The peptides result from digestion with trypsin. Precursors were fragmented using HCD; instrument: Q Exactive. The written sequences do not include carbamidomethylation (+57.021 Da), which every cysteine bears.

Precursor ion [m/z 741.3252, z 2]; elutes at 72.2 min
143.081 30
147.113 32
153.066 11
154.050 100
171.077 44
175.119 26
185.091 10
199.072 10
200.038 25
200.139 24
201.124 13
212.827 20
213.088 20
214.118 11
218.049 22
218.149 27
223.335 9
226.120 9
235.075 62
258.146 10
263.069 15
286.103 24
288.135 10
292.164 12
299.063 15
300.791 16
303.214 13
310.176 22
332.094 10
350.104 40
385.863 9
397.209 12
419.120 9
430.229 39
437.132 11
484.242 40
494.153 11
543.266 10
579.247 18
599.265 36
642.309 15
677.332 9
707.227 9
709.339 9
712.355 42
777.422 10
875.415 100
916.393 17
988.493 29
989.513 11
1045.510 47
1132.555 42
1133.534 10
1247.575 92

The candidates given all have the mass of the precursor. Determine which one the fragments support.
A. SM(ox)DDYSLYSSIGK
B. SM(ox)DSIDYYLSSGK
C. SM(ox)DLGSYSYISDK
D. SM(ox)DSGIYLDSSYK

Selected: D, SM(ox)DSGIYLDSSYK. Count of matched b and y ions: 5 for A, 7 for B, 7 for C and 15 for D.

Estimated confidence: 99%
Identified fragments: y1 (147.113), y2 (310.176), y3 (397.209), y4 (484.242), y5 (599.265), y6 (712.355), y7 (875.415), y8 (988.493), y9 (1045.510), y10 (1132.555), y11 (1247.575), b2 (235.075), b3 (350.104), b4 (437.132), b5 (494.153), y2-H2O (292.164), b2-CH4SO (171.077), b3-CH4SO (286.103), b3-H2O (332.094), b4-H2O (419.120), int(SGI) (258.146), int(M(ox)D) (263.069)